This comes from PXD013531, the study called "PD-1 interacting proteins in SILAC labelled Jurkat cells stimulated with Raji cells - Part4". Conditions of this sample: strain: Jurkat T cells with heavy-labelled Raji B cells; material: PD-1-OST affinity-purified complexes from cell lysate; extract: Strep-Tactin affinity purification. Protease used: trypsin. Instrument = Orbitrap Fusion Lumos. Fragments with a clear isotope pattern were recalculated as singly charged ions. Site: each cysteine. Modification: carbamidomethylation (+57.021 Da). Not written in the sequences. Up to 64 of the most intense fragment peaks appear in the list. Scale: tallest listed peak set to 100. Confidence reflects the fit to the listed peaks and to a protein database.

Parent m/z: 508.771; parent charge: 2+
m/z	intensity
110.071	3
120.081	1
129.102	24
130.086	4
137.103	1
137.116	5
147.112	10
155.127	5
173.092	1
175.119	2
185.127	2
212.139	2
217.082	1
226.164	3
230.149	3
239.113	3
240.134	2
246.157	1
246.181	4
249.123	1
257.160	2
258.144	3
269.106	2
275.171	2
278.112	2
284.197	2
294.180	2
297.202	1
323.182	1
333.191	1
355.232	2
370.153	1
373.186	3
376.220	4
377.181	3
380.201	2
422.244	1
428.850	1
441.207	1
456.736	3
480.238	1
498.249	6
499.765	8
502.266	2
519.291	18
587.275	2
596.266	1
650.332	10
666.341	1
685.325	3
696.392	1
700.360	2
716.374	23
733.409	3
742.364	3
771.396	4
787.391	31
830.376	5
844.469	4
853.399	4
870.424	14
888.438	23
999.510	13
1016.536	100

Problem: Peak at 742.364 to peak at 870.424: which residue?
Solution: Peak-to-peak difference 128.060; matches glutamine (Q), residue mass 128.059.

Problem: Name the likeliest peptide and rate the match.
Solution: KTHMPFQK [almost certain]

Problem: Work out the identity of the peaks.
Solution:
* 1016.536 = p
* 787.391 = y6
* 129.102 = y1-H2O
* 888.438 = y7
* 519.291 = y4
* 870.424 = b7
* 650.332 = y5
* 147.112 = y1
* 499.765 = p-H2O²⁺
* 498.249 = b4
* 853.399 = b7-NH3
* 130.086 = y1-NH3
* 742.364 = b6
* 258.144 = y2-NH3
* 230.149 = b2
* 373.186 = int PFQ
* 110.071 = H immonium
* 275.171 = y2
* 257.160 = y2-H2O
* 212.139 = b2-H2O
* 502.266 = y4-NH3
* 370.153 = int THM
* 480.238 = b4-H2O
* 120.081 = F immonium

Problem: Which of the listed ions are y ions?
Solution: y1, y2, y4, y5, y6 and y7.

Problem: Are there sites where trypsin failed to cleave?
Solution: The number of missed sites is 1: after K1.

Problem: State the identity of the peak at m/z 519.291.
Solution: At m/z 519.291 the ion is y4, which denotes the last 4 residues (PFQK), charge 1+.

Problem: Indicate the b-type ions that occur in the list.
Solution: b2, b4, b6 and b7.